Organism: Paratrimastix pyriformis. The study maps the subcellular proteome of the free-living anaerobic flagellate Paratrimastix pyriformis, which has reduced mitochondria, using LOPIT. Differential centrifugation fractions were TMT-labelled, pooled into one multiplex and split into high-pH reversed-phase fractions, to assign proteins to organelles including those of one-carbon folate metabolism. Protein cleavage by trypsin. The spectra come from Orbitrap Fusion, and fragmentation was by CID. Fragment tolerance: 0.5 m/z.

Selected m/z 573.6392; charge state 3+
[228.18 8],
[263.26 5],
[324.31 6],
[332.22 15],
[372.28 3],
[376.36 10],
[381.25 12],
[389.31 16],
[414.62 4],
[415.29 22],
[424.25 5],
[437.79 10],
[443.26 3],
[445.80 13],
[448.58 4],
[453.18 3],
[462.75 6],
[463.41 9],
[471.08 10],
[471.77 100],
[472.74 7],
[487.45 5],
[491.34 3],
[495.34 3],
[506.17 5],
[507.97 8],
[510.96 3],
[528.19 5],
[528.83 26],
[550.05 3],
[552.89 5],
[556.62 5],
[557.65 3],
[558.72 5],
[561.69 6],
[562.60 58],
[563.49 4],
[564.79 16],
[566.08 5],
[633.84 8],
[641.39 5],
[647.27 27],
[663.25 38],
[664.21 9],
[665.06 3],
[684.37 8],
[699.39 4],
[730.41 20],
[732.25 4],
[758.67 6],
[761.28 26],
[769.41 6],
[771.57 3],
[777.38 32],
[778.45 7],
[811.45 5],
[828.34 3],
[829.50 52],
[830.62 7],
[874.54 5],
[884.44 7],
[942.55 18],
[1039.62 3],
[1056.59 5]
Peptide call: (tmt)-ELEEVINPIMM(ox)R, likely; or (tmt)-ELEEVINPIM(ox)MR, long shot
Too few site-determining ions to place the modification firmly.
Precursor neutral mass: 1717.896 Da
Peak annotations (best match): 453.18 (y3) | 663.25 (y5) | 332.22 (y5^2) | 777.38 (y6) | 389.31 (y6^2) | 445.80 (y7^2) | 495.34 (y8^2) | 730.41 (b4) | 829.50 (b5) | 415.29 (b5^2) | 942.55 (b6) | 471.77 (b6^2) | 1056.59 (b7) | 528.83 (b7^2) | 633.84 (b9^2) | 699.39 (b10^2) | 811.45 (b5-H2O) | 664.21 (y5 iso1) | 778.45 (y6 iso1) | 830.62 (b5 iso1)